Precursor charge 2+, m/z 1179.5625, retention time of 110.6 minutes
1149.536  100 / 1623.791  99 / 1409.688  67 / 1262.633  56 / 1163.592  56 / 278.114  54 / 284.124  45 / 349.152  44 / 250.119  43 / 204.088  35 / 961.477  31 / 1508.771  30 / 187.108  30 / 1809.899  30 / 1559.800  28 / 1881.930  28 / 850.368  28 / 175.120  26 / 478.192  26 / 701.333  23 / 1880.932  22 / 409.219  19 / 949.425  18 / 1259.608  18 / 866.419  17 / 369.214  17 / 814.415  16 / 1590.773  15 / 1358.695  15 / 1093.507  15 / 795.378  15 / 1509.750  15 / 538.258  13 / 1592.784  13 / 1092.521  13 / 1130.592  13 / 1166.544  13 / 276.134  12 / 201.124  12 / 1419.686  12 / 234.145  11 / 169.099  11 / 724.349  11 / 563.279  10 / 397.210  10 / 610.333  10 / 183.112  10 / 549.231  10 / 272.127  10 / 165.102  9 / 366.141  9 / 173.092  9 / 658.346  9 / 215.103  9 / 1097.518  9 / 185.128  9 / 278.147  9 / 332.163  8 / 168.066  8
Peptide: NYAEAK(+58.01)DVFLGMFLYEYAR [moderate]
Fragment annotation:
175.12 → y1
187.11 → internal DV-CO
215.10 → internal DV
250.12 → a2
278.11 → b2
349.15 → b3
409.22 → y3
478.19 → b4
538.26 → y4
549.23 → b5
701.33 → y5
814.42 → y6
850.37 → b7
949.43 → b8
961.48 → y7
1092.52 → y8
1149.54 → y9
1262.63 → y10
1409.69 → y11
1508.77 → y12
1623.79 → y13
1809.90 → y14
1880.93 → y15
1881.93 → y15 iso1

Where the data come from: The sample was taken from Homo sapiens. Sample conditions: material: wound fluid; clinical group: fingertip amputation wound; treatment: silicone finger cap. Enzymatic digestion was performed using trypsin. Measurements were performed with Q Exactive HF as the instrument.